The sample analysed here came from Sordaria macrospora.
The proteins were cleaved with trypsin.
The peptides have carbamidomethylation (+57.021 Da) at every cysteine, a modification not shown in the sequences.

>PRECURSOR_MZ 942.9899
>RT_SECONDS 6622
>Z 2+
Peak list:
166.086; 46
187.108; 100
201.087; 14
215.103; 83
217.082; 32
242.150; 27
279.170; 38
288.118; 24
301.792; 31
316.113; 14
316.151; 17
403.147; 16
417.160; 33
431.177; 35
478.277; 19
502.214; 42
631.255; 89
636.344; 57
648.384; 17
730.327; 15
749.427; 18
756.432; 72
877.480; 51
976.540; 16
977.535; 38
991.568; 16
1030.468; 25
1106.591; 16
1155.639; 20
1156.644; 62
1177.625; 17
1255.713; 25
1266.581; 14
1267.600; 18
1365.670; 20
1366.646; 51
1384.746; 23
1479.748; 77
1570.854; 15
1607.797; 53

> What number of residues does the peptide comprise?
Peptide length = 17 residues.

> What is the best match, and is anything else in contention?
* DVTDAEVTQAVHVLQLF | 99%

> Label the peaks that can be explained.
166.09 -> y1; 279.17 -> y2; 756.43 -> y6; 1155.64 -> y10; 215.10 -> b2; 316.15 -> b3; 431.18 -> b4; 502.21 -> b5; 631.26 -> b6; 730.33 -> b7; 1030.47 -> b10; 1266.58 -> b12; 1365.67 -> b13; 187.11 -> a2; 201.09 -> int AE; 217.08 -> int TD; 242.15 -> int LQ; 288.12 -> int TDA; 316.11 -> int DAE; 417.16 -> int TDAE; 478.28 -> int HVLQ

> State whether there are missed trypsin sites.
No missed cleavages.